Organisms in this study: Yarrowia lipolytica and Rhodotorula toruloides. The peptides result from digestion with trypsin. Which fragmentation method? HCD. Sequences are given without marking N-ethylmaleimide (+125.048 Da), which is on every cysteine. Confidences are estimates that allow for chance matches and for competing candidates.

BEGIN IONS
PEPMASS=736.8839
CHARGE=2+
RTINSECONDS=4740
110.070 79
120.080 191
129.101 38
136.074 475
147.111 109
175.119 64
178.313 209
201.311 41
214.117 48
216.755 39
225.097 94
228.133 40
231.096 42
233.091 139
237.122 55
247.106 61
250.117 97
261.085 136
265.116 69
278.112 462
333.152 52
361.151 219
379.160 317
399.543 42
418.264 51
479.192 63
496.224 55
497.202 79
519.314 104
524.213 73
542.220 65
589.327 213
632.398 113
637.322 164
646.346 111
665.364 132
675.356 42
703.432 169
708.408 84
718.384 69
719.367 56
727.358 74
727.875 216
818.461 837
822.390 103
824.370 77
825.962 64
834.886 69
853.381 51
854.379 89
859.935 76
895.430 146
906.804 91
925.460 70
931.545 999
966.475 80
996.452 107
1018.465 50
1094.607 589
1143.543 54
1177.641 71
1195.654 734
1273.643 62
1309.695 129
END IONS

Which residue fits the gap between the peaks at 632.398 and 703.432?
Subtraction gives 71.034, which matches the residue mass of alanine (A) (71.037).

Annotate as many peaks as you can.
y1-H2O+	129.101
Y immonium	136.074
y1+	147.111
internal TY-CO	237.122
internal TY-H2O	247.106
a2+	250.117
b2-NH3+	261.085
internal TY	265.116
b2+	278.112
b3-H2O+	361.151
b3+	379.160
y4+	418.264
y5+	519.314
b4-H2O+	524.213
b4+	542.220
y11-H2O++	589.327
y6+	632.398
y12-H2O++	646.346
y7+	703.432
precursor-H2O++	727.875
y8+	818.461
y9+	931.545
y10+	1094.607
y11-H2O+	1177.641
y11+	1195.654
y12+	1309.695

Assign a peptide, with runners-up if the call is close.
YNTYIDALTSAIK (prob. 0.99)